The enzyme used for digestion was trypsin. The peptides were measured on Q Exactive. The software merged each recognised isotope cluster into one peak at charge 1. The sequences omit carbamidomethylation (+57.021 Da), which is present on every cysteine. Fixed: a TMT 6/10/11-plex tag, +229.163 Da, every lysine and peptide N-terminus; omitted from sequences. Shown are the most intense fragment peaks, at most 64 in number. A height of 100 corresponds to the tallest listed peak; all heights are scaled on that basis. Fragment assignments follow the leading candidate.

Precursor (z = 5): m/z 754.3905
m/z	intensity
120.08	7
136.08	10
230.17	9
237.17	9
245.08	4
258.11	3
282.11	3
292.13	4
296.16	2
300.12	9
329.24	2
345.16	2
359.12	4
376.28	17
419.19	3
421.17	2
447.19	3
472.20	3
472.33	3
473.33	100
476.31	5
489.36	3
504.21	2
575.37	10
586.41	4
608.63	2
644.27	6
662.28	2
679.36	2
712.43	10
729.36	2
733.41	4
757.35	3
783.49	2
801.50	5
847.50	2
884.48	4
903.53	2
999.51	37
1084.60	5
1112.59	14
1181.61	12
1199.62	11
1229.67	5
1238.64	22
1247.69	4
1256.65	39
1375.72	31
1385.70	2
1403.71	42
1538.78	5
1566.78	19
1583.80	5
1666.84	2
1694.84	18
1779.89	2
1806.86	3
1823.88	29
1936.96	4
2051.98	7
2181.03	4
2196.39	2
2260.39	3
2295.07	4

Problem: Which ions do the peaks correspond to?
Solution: 376.28 (y1 +K); 473.33 (y2 +P); 237.17 (y2++); 586.41 (y3 +L); 801.50 (y6 +GGT); 1247.69 (y10); 329.24 (b1 +V); 476.31 (b2 +F); 575.37 (b3 +V); 712.43 (b4 +H); 884.48 (b6 +GD); 999.51 (b7 +D); 1112.59 (b8 +L); 1199.62 (b9 +S); 1256.65 (b10 +G); 1403.71 (b11 +F); 1566.78 (b12 +Y); 1694.84 (b13 +Q); 1823.88 (b14 +E); 1936.96 (b15 +I); 2051.98 (b16 +D); 2181.03 (b17 +E); 2295.07 (b18 +N); 783.49 (y6-H2O); 1229.67 (y10-H2O); 1181.61 (b9-H2O); 1238.64 (b10-H2O); 1385.70 (b11-H2O); 1806.86 (b14-NH3); 1084.60 (a8); 1375.72 (a11); 1538.78 (a12); 1666.84 (a13); 245.08 (int. DE); 258.11 (int. QE); 282.11 (int. PSD-H2O); 292.13 (int. YQ); 300.12 (int. PSD); 359.12 (int. DEN); 421.17 (int. YQE); 447.19 (int. PSDF); 472.20 (int. IDEN); 504.21 (int. PSDFG); 120.08 (imm F); 136.08 (imm Y); 230.17 (whole tag)

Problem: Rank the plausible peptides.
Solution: VFVHGDDLSGFYQEIDENILPSDFGGTLPK, confident